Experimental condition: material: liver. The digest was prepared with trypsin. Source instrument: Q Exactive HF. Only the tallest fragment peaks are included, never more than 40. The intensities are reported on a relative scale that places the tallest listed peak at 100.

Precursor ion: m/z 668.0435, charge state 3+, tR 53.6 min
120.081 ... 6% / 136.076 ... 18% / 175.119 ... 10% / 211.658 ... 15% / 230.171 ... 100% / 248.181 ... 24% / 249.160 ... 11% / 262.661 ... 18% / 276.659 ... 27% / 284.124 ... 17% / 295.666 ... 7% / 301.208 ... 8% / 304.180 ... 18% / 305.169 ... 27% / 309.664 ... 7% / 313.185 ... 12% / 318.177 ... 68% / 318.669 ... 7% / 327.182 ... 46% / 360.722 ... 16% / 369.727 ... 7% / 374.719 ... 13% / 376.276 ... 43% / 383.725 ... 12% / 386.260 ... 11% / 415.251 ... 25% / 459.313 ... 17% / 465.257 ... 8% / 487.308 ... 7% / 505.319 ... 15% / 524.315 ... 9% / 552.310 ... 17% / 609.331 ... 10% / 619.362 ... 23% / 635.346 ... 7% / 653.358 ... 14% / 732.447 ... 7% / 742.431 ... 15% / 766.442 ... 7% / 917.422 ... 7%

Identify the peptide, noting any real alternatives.
[TMT6plex]-ANHTIYINNLNEK[TMT6plex] (99%)

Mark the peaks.
136.076 immonium Y, 230.171 tag ion, 276.659 b3^2+, 301.208 b1, 318.177 b4-18^2+, 318.669 b4-17^2+, 327.182 b4^2+, 374.719 b5-18^2+, 376.276 y1, 383.725 b5^2+, 415.251 b2, 465.257 b6^2+, 487.308 y2-18, 505.319 y2, 524.315 a3, 552.310 b3, 619.362 y3, 635.346 b4-18, 653.358 b4, 732.447 y4, 766.442 b5

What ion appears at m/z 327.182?
The signal at m/z 327.182 corresponds to b4^2+, namely the first 4 residues (ANHT), charge 2+.

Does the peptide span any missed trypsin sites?
Zero.

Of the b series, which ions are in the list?
b1, b2, b3, b4, b5 and b6.